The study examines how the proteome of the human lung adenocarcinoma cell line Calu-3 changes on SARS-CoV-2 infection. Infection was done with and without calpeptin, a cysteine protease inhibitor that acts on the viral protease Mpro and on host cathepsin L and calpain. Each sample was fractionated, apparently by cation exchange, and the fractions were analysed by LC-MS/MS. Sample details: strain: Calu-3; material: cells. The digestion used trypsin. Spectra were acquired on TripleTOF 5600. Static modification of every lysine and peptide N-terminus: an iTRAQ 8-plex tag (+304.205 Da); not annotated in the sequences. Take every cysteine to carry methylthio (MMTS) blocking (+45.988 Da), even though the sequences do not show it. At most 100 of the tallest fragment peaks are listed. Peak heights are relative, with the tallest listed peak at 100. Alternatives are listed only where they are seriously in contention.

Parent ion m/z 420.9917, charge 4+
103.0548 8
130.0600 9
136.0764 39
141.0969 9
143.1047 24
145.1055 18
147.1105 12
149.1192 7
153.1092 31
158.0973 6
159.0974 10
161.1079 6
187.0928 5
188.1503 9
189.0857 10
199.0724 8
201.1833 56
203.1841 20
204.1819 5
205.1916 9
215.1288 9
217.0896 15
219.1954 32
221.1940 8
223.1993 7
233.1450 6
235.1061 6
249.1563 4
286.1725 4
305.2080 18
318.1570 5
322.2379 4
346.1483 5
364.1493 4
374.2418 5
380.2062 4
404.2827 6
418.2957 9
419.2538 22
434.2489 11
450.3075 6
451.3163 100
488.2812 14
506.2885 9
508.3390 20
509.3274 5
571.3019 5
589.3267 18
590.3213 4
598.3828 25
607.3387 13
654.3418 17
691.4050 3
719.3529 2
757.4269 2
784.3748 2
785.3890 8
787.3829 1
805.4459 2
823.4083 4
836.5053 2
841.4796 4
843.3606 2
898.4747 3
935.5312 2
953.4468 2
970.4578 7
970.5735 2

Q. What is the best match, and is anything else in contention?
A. NSTFSEIFK 98%

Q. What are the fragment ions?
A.
- y1, 451.3163
- y2, 598.3828
- b1, 419.2538
- b2, 506.2885
- b3, 607.3387
- b2-H2O, 488.2812
- b3-H2O, 589.3267
- b6-NH3, 953.4468
- int FSE, 364.1493

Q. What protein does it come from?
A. Transketolase (TKT, P29401), residues 344 to 352.